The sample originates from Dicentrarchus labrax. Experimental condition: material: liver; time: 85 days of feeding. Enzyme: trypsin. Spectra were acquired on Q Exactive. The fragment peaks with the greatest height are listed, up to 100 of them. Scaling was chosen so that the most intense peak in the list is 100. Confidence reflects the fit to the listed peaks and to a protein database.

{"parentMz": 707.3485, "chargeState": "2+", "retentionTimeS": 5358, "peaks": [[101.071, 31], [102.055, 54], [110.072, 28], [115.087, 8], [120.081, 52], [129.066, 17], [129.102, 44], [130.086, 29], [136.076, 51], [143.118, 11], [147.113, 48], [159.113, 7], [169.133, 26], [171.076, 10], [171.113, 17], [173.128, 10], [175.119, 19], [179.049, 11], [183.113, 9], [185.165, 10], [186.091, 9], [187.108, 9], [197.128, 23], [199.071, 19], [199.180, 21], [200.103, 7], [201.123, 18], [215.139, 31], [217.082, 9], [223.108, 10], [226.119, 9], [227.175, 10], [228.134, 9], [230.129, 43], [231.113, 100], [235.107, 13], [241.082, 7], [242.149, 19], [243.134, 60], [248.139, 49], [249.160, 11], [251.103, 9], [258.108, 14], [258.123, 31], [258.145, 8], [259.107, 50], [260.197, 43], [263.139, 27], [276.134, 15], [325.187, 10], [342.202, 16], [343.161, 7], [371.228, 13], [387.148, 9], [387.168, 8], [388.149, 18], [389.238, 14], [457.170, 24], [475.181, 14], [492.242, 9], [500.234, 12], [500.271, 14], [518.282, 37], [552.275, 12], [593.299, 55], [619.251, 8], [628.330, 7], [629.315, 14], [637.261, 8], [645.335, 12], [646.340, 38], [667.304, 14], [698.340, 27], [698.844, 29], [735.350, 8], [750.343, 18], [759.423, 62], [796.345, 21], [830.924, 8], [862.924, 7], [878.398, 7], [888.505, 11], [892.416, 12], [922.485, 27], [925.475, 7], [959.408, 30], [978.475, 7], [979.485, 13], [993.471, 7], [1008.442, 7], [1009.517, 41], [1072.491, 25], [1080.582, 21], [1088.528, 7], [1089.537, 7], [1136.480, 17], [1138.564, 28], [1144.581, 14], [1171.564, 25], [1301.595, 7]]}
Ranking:
* QFESYLQEELK - firm, 99%
Modified residues: none; Elemental formula: C64H96N14O22; Calculated mass: 1412.6824 Da; Mass error: +0.1 ppm; Backbone bonds with an ion: 9 of 10; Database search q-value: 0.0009; From protein: Septin (septin10, A0A8C4GG30); Location: 145-155; Species: Dicentrarchus labrax; Precursor neutral mass: 1412.682 Da
Fragment assignments: 101.071 = a1 | 102.055 = immonium E | 120.081 = immonium F | 129.102 = y1-18 | 130.086 = y1-17 | 136.076 = immonium Y | 147.113 = y1 | 199.071 = int ES-18 | 215.139 = int EL-28 | 217.082 = int ES | 223.108 = int SY-28 | 242.149 = int LQ | 243.134 = int EL | 248.139 = a2 | 251.103 = int SY | 258.108 = int QE | 258.123 = b2-18 | 259.107 = b2-17 | 260.197 = y2 | 276.134 = b2 | 371.228 = y3-18 | 387.148 = int QEE | 387.168 = b3-18 | 388.149 = b3-17 | 389.238 = y3 | 475.181 = b4-17 | 492.242 = int SYLQ | 500.234 = int LQEE | 500.271 = y4-18 | 518.282 = y4 | 628.330 = y5-18 | 629.315 = y5-17 | 637.261 = b5-18 | 646.340 = y5 | 698.340 = parent-18(2+) | 698.844 = parent-18(2+) M+1 | 750.343 = b6-18 | 759.423 = y6 | 878.398 = b7-18 | 922.485 = y7 | 1009.517 = y8 | 1136.480 = b9-18 | 1138.564 = y9